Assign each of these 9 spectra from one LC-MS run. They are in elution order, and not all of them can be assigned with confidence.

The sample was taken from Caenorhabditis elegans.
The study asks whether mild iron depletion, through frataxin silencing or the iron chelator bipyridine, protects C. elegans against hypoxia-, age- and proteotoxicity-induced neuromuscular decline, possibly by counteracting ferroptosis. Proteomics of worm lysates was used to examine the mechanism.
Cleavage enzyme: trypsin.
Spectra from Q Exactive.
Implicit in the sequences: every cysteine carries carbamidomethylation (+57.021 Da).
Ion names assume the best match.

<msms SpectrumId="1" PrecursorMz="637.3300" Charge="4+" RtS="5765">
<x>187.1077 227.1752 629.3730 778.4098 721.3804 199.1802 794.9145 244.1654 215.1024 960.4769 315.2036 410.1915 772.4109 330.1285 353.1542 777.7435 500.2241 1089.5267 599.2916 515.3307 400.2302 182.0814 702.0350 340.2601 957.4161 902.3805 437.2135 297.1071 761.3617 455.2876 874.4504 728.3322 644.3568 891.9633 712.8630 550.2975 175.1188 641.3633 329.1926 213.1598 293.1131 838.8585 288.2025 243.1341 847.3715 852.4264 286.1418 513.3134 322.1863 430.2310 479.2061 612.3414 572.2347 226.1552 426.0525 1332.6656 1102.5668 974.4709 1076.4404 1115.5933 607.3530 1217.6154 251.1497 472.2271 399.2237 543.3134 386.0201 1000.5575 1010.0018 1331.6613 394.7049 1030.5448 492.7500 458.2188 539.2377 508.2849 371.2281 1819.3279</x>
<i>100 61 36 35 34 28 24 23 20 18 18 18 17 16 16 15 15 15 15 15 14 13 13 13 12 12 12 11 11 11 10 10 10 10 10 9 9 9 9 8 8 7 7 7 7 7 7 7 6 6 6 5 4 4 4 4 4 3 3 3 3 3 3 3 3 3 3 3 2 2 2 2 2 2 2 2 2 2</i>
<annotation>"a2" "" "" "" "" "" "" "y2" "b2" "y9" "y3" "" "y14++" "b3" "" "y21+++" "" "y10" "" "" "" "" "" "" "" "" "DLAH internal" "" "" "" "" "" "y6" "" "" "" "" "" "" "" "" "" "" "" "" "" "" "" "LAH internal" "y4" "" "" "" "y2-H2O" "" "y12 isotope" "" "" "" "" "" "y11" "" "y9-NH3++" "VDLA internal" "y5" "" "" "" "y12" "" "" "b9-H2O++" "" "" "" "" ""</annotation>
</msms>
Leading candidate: DVDLAHIHTVINKEGQMTIDAPK as its M+1 isotope
Reliability: low, 60%
Lower-ranked matches: none in contention

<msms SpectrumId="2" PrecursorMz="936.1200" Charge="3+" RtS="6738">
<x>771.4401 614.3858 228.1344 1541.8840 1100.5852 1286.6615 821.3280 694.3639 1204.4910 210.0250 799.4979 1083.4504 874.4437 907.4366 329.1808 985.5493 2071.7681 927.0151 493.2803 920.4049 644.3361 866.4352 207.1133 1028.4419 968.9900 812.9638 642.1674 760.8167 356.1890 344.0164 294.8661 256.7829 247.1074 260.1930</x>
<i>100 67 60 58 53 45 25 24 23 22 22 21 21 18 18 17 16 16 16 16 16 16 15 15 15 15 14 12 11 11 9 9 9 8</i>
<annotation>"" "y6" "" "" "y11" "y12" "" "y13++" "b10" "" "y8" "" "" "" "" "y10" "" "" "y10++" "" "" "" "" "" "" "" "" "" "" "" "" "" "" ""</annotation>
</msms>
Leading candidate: ADECGLKDWEITTWDDAGKPVATVK as its M+1 isotope
Reliability: fairly high, 90%
Lower-ranked matches: none in contention

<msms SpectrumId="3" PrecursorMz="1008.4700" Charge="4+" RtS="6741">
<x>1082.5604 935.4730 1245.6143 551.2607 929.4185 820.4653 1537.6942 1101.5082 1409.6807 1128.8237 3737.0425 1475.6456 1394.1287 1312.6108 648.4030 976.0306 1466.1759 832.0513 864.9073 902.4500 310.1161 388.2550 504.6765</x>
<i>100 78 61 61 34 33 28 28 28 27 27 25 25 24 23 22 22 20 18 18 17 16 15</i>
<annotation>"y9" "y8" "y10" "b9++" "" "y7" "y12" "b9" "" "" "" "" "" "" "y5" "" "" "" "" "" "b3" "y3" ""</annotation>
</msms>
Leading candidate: DGHLFEHHKPLEEGESKEETYEYYFDGDFLIQK as its M+1 isotope
Reliability: fairly high, 90%
Lower-ranked matches: none in contention

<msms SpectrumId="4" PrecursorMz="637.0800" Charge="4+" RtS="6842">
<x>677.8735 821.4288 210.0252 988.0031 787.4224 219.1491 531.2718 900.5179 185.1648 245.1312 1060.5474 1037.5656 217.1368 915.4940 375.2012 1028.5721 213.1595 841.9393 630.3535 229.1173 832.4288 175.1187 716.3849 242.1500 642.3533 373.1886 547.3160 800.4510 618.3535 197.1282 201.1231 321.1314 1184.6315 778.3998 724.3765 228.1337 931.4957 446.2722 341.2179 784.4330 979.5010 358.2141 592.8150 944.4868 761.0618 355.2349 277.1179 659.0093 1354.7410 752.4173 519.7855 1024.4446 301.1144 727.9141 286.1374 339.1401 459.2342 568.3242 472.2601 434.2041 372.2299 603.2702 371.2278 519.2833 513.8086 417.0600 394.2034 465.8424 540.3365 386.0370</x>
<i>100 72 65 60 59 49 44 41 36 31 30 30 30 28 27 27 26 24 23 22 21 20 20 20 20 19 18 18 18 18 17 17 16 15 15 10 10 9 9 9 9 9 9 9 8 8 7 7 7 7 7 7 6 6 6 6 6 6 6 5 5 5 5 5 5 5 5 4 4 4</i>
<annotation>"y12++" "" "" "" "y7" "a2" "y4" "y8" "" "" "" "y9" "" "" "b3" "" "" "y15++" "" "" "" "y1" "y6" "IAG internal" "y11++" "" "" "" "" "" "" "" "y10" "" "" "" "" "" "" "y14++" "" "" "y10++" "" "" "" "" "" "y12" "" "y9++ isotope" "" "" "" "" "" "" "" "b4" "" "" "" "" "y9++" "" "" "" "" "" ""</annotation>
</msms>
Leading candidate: FVQPVSGFDNVAVFHIAGKPMQR as its M+1 isotope
Reliability: very low, 20%
Lower-ranked matches: FVQPVSGFDN[Deamidated]VAVFHIAGKPMQR, very low, 15%
Either deamidation, or the instrument picked a heavier isotope.

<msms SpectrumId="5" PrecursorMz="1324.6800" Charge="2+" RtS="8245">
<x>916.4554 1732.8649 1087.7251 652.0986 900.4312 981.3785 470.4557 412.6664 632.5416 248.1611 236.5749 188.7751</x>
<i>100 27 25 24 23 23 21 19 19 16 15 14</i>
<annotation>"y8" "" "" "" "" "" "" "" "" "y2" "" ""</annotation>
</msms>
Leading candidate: LANVEVQLYEKDTLDPDDLLDTK as its M+1 isotope
Reliability: very low, 30%
Lower-ranked matches: LAN[Deamidated]VEVQLYEKDTLDPDDLLDTK, very low, 20%; LANVEVQ[Deamidated]LYEKDTLDPDDLLDTK, very low, 5%
Either deamidation, or the instrument picked a heavier isotope.

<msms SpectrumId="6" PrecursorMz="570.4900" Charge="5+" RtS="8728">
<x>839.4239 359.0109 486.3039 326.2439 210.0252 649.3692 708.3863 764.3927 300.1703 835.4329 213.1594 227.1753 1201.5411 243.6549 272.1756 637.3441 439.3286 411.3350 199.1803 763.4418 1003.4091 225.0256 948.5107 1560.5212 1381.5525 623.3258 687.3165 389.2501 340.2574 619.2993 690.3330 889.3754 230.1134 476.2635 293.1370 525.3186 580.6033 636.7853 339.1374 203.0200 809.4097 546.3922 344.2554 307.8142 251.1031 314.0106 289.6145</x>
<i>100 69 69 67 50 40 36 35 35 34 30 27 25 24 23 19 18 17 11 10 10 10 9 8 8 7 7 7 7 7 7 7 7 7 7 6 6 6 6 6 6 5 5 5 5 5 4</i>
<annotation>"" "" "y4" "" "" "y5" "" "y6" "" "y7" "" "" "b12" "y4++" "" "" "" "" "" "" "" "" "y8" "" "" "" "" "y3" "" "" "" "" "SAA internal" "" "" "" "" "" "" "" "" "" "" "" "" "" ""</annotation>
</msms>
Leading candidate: VVTTEDHYAAGGIGEAVSAALADYPTIR as its M+1 isotope
Reliability: fairly high, 90%
Lower-ranked matches: none in contention

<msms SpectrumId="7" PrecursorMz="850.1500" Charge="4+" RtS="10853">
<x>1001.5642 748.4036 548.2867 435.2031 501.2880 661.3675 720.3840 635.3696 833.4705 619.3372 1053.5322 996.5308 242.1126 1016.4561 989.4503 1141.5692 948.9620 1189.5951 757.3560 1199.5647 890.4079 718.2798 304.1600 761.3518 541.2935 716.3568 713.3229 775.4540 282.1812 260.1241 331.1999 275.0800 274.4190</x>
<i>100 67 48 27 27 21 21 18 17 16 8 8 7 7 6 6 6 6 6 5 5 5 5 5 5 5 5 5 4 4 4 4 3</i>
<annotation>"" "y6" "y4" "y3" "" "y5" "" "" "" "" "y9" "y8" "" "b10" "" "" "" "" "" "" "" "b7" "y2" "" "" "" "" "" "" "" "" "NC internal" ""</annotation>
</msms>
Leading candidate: LADNCSGLQGFFVFHSFGGGTGSGFTSLLMER as its M+1 isotope
Reliability: fairly high, 85%
Lower-ranked matches: none in contention

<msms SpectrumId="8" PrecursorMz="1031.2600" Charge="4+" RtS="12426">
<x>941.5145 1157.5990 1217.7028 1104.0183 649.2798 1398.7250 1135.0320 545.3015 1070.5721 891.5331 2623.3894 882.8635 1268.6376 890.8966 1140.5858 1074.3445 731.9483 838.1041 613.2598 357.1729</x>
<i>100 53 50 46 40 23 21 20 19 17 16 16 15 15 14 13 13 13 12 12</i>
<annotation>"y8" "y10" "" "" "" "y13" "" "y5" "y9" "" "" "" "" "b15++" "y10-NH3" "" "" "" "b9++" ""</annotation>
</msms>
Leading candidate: HHPQNWMMYALNGAEIIFNPSATVGALSEPLWGIEAR as its M+1 isotope
Reliability: very low, 20%
Lower-ranked matches: HHPQNWMMYALNGAEIIFN[Deamidated]PSATVGALSEPLWGIEAR, very low, 20%; HHPQNWMMYALN[Deamidated]GAEIIFNPSATVGALSEPLWGIEAR, very low, 15%
Either deamidation, or the instrument picked a heavier isotope.

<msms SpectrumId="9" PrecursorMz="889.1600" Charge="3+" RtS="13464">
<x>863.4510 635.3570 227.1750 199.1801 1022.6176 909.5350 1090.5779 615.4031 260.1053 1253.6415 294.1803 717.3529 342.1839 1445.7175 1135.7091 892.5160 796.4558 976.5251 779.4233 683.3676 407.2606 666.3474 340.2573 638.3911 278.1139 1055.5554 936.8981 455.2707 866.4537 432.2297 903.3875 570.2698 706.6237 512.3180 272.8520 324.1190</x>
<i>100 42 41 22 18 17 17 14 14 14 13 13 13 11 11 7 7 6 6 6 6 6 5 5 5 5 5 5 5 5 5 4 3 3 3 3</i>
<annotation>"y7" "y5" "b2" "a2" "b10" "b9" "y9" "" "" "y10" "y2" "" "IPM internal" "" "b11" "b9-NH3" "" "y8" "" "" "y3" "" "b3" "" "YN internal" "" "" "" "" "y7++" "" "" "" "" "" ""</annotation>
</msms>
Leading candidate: ILLPSSALNLLM[Oxidation]QYNIPMPMLFK as its M+2 isotope
Reliability: fairly high, 95%
Lower-ranked matches: none in contention